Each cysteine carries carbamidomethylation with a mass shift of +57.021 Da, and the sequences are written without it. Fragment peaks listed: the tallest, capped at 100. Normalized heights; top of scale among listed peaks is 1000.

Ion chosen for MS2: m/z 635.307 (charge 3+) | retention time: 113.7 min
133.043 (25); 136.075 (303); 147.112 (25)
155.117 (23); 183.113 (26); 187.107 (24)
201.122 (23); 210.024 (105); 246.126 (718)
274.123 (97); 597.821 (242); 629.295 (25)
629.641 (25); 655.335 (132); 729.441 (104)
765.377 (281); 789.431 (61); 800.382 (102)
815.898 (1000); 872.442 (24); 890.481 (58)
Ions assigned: 133.043 -> a1; 136.075 -> immonium Y; 246.126 -> a2; 274.123 -> b2; 597.821 -> y10 2+; 655.335 -> y11 2+; 765.377 -> y13 2+; 815.898 -> y14 2+; 872.442 -> y15 2+
Candidate: CLTGYDLAHLRDEQGR (confidence 90%)
PTMs: only the fixed ones
Molecular formula: C79H126N26O27S
Calculated monoisotopic mass: 1902.9006 Da
Explained intensity: 82%
Source protein: D-2-hydroxyglutarate dehydrogenase (ydiJ, Q88EH0)
Location: 237-252
Measured neutral mass: 1902.899 Da
Residues whose order the peaks leave open: G4-Y5, L7-R16

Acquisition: Sample species: Pseudomonas putida KT2440. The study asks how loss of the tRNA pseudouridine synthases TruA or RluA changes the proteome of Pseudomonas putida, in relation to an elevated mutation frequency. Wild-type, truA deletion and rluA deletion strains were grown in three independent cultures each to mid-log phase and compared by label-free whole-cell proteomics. Sample details: strain: PaW85 (KT2440 isogenic); material: whole cells; genotype: rluA deletion; medium: M9 glucose + casamino acids; time: mid-log phase. Digestion of the proteins employed trypsin. Tandem mass spectra were obtained on LTQ Orbitrap XL.